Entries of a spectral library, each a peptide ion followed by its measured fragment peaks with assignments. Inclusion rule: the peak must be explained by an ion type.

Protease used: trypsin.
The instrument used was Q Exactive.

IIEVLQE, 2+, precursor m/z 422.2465
* 102.056 (2086) "imm. E"
* 130.050 (4631) "y1-H2O"
* 148.061 (5205) "y1"
* 185.165 (521) "internal VL-CO"
* 199.181 (10000) "a2"
* 201.124 (1904) "internal EV-CO"
* 211.108 (333) "internal EV-H2O"
* 213.160 (778) "internal VL"
* 215.139 (510) "internal IE-CO"
* 225.124 (357) "internal IE-H2O"
* 227.176 (9653) "b2"
* 229.119 (2202) "internal EV"
* 242.150 (1092) "internal LQ"
* 243.135 (3884) "internal IE"
* 258.109 (2710) "y2-H2O"
* 259.093 (2158) "y2-NH3"
* 276.121 (276) "y2"
* 324.192 (470) "internal IEV-H2O"
* 328.224 (386) "a3"
* 338.208 (169) "b3-H2O"
* 342.204 (2871) "internal IEV"
* 356.219 (9463) "b3"
* 372.178 (155) "y3-NH3"
* 427.292 (878) "a4"
* 455.289 (1771) "b4"
How sure: 98%

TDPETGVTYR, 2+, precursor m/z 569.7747
* 102.056 (375) "imm. E"
* 112.087 (212) "imm. R-NH3"
* 136.076 (1209) "imm. Y"
* 159.077 (173) "internal TG"
* 175.119 (1837) "y1"
* 185.092 (230) "internal DP-CO"
* 189.088 (1403) "a2"
* 199.108 (4985) "internal PE-CO"
* 213.087 (342) "internal DP"
* 217.082 (963) "b2"
* 227.103 (3557) "internal PE"
* 237.123 (596) "internal TY-CO"
* 240.134 (386) "internal TGV-H2O"
* 258.146 (442) "internal TGV"
* 265.119 (562) "internal TY"
* 310.140 (206) "internal PET-H2O"
* 321.157 (751) "y2-NH3"
* 328.152 (710) "internal PET"
* 338.182 (493) "y2"
* 359.194 (184) "internal TGVT"
* 385.171 (264) "internal PETG"
* 422.205 (741) "y3-NH3"
* 439.230 (1743) "y3"
* 538.303 (659) "y4"
* 595.322 (3743) "y5"
* 678.361 (205) "y6-H2O"
* 696.370 (10000) "y6"
* 807.401 (2637) "y7-H2O"
* 825.410 (6694) "y7"
* 904.448 (1829) "y8-H2O"
* 922.463 (6177) "y8"
How sure: 99%

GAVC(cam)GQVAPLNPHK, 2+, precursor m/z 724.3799
* 101.071 (2319) "a2"
* 110.072 (1811) "imm. H"
* 129.067 (535) "b2"
* 129.102 (1242) "y1-H2O"
* 130.086 (850) "y1-NH3"
* 133.044 (4123) "imm. C(cam)"
* 147.113 (1667) "y1"
* 200.140 (612) "a3"
* 228.135 (3249) "b3"
* 266.161 (1469) "y2-H2O"
* 284.173 (3614) "y2"
* 325.188 (2139) "internal PLN"
* 346.119 (6587) "internal C(cam)GQ"
* 356.194 (489) "internal GQVA"
* 363.216 (1595) "y3-H2O"
* 381.225 (10000) "y3"
* 445.187 (1447) "b5"
* 478.239 (910) "y4-NH3"
* 495.268 (2007) "y4"
* 608.356 (436) "y5"
* 688.381 (1069) "y6-NH3"
* 705.406 (7796) "y6"
* 776.445 (7321) "y7"
* 875.505 (2411) "y8"
How sure: 99%